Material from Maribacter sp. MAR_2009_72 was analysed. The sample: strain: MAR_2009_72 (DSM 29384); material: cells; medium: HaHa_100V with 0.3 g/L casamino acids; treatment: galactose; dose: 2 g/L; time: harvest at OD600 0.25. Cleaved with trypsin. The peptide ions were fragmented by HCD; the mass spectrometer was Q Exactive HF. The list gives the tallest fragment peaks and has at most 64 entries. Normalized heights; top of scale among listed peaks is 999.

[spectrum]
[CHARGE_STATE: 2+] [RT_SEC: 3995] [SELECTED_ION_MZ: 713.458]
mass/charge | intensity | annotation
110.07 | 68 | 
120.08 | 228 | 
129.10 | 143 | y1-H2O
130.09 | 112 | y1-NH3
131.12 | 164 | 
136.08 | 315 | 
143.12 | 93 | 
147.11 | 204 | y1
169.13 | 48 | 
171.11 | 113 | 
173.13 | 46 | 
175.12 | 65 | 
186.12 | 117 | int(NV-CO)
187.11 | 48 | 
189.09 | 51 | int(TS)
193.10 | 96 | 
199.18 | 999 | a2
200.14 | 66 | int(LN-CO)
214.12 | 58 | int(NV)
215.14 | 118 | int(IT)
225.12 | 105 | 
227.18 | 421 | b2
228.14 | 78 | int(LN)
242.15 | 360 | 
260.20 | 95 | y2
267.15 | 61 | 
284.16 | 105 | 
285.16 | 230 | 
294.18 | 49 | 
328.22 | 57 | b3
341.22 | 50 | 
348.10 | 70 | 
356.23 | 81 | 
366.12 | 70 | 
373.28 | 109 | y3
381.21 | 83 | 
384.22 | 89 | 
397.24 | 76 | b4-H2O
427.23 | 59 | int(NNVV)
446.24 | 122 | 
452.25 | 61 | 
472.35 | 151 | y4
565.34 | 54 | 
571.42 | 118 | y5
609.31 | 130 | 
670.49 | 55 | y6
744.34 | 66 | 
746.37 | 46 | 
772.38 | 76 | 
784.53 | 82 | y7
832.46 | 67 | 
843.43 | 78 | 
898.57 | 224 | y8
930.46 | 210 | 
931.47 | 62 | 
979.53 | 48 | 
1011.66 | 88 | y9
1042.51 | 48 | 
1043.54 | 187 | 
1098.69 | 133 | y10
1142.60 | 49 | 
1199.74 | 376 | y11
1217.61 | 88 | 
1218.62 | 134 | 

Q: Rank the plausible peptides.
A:
1) IITSLNNVVVLLK, 99%
Probably mixed in: GLNVLSYDLAFSK [z=2] - b2 (171.11), b3 (285.16), y3 (381.21), b4 (384.22), y4 (452.25), y5 (565.34), y7 (843.43), y8 (930.46), y9 (1043.54)